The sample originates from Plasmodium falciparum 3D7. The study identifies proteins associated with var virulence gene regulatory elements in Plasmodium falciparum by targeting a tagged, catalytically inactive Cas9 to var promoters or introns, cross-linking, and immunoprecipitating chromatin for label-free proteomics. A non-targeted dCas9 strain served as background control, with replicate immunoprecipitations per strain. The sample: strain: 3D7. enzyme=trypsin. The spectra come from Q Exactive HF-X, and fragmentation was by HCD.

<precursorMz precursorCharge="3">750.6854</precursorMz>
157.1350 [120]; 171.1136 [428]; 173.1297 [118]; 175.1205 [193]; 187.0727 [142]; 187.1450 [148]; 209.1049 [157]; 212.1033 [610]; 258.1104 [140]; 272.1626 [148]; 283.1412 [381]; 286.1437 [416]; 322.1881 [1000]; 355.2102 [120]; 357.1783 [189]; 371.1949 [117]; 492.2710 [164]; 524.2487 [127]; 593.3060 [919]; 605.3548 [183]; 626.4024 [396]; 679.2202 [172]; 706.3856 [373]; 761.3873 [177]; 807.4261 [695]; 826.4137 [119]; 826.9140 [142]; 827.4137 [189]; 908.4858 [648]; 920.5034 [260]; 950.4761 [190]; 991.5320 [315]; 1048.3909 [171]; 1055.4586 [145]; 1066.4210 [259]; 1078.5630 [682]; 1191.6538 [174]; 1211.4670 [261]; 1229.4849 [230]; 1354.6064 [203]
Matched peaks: 175.12 (y(1)), 322.19 (y(2)), 593.31 (y(5)), 706.39 (y(6)), 807.43 (y(7)), 908.49 (y(8)), 1066.42 (b(9)), 1229.48 (b(10)), 1048.39 (b(9)-18), 1211.47 (b(10)-18), 171.11 (internal-IG), 272.16 (internal-TIG)
What it could be:
  FSDDHFTESYITTIGVDFR (90%)
Formula: C102H144N24O34; Share of listed intensity explained: 46%; Species: Plasmodium falciparum; Stretches of unproven order: F1-S9, G15-D17